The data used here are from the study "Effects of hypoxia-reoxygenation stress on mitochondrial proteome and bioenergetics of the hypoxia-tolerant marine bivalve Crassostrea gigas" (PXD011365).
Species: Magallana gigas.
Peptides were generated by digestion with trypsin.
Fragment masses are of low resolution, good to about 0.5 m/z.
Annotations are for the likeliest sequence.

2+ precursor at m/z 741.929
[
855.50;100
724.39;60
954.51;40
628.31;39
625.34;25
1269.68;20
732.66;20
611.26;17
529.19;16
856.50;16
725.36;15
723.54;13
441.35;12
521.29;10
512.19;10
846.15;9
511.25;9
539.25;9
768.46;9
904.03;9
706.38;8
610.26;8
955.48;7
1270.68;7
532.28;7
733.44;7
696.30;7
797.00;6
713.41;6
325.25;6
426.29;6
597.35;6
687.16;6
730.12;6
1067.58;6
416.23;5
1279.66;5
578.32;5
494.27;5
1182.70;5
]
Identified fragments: b4 = 416.23, b5-H2O = 511.25, b5-NH3 = 512.19, b5 = 529.19, y5 = 532.28, b6-H2O = 610.26, b6-NH3 = 611.26, b6 = 628.31, a7 = 713.41, b7-NH3 or y7-H2O = 724.39, parent-H2O++ = 732.66, y8 = 855.50, y8 isotope = 856.50, y9 = 954.51, y9 isotope = 955.48, y10 = 1067.58, y11 = 1182.70, y12 = 1269.68, y12 isotope = 1270.68, b12 = 1279.66
Possible peptides:
1) NVSDLVLPLNTLGK: firm
Matched intensity: 69%
Neutral mass: 1481.843 Da
Residues the ladder does not order: N1-V2, L7-L9, N10-L12, G13-K14